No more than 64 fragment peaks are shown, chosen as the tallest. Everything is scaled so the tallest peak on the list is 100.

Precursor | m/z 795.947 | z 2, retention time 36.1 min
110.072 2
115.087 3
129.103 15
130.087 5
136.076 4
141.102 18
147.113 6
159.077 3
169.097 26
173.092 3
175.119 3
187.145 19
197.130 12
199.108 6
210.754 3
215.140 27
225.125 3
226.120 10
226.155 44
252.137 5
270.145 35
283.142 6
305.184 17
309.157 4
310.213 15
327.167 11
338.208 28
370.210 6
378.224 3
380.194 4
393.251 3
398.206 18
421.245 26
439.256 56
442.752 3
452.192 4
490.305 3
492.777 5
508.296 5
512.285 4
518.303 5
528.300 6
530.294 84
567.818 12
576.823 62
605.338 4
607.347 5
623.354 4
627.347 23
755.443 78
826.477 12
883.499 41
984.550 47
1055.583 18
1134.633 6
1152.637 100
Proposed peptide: (-17.03)-QLLTPATGAPKPQGTK (prob. 99%)
Chemical formula: C71H119N19O22
Calculated mass: 1589.8777 Da
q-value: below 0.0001
Taxon: Homo sapiens
Measured neutral mass: 1589.879 Da
Peaks accounted for:
1152.64	y12
530.29	y5
755.44	y7
576.82	y12++
439.26	b4
984.55	y10
226.16	int PK
883.50	y9
270.15	int TPA
338.21	b3
215.14	int LT
169.10	int PA
421.25	b4-H2O
627.35	y13++
187.15	int LT-CO
141.10	int PA-CO
1055.58	y11
398.21	int PATGA
305.18	y3
310.21	a3
129.10	y1-H2O
567.82	y12-H2O++
197.13	a2
826.48	y8
327.17	int PATG
226.12	int PQ
199.11	int TP
283.14	int PQG
147.11	y1
1134.63	y12-H2O
528.30	y11++
130.09	y1-NH3
518.30	b5-H2O
252.14	int TPA-H2O
607.35	b6
492.78	y10++
512.29	y5-H2O
173.09	int AT
225.13	b2
159.08	int TG

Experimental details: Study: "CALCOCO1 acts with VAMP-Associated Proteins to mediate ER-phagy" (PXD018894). In terms of species, the sample is from Homo sapiens. The protein sample was treated with trypsin for digestion. For these measurements the instrument was Q Exactive and fragmentation was done by HCD.